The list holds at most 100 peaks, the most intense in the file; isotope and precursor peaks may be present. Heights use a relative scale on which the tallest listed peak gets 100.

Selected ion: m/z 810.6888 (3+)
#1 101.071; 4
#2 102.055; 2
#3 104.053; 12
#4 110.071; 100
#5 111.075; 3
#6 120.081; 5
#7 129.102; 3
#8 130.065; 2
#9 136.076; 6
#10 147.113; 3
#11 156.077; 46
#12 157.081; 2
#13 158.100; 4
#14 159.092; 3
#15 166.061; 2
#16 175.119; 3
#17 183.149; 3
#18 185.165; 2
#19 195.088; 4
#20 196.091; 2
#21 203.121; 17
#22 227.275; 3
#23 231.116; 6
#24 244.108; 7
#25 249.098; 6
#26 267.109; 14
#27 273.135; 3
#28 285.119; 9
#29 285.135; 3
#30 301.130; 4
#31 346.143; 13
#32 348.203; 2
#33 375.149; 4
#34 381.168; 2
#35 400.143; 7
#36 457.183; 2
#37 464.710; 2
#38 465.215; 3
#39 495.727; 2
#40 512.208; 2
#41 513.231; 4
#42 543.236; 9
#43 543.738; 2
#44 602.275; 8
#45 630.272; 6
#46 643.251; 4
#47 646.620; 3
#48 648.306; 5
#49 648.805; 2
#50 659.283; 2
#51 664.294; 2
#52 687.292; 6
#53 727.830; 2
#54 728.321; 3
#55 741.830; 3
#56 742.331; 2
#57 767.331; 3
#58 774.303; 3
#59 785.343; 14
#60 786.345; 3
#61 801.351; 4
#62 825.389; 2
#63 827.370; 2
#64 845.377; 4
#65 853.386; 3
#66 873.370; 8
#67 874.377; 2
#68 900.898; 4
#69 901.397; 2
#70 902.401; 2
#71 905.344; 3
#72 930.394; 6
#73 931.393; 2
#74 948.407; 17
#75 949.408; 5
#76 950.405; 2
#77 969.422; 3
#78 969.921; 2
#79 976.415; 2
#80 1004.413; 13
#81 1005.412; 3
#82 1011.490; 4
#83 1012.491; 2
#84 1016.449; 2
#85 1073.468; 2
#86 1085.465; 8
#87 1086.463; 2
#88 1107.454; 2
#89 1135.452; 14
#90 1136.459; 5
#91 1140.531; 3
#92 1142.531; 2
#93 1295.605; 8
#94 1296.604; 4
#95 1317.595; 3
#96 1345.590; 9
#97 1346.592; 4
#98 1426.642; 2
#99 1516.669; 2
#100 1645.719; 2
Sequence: MVDFHGWMMPLHYGSQIDEH (toss-up, 50%); alternatively MVDFHGWMMPLHYGSQLDEH (toss-up, 50%)
These differ only by I and L, which have the same mass.
Explained peaks, assuming the first: immonium Q at 101.071; immonium E at 102.055; immonium M at 104.053; immonium H at 110.071; immonium H isotope at 111.075; immonium F at 120.081; immonium Y at 136.076; y1 at 156.077; y1 isotope at 157.081; immonium W at 159.092; HG internal at 195.088; a2 at 203.121; b2 at 231.116; GW internal at 244.108; y2-H2O at 267.109; HY-CO internal at 273.135; y2 at 285.119; FH internal at 285.135; HY internal at 301.130; b3 at 346.143; PLH internal at 348.203; GWM internal at 375.149; HGW internal at 381.168; y3 at 400.143; DFHG internal at 457.183; HGWM internal at 512.208; y4 at 513.231; y9++ at 543.236; y9++ isotope at 543.738; a5 at 602.275; b5 at 630.272; y11++ at 648.306; y11++ isotope at 648.805; b11-H2O++ at 664.294; b6 at 687.292; y6 at 728.321; b12++ at 741.830; b12++ isotope at 742.331; y7-H2O at 767.331; y7 at 785.343; y7 isotope at 786.345; a7 at 845.377; b7 at 873.370; b7 isotope at 874.377; y15++ at 900.898; y15++ isotope at 901.397; y8-H2O at 930.394; y8-H2O isotope at 931.393; y8 at 948.407; y8 isotope at 949.408; y8 2nd isotope at 950.405; y16++ at 969.422; y16++ isotope at 969.921; a8 at 976.415; b8 at 1004.413; b8 isotope at 1005.412; b18++ at 1073.468; y9 at 1085.465; y9 isotope at 1086.463; a9 at 1107.454; b9 at 1135.452; b9 isotope at 1136.459; y11 at 1295.605; y11 isotope at 1296.604; a11 at 1317.595; b11 at 1345.590; b11 isotope at 1346.592; y12 at 1426.642; b13 at 1645.719

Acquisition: Proteins were subjected to digestion with trypsin. Precursors were fragmented using HCD.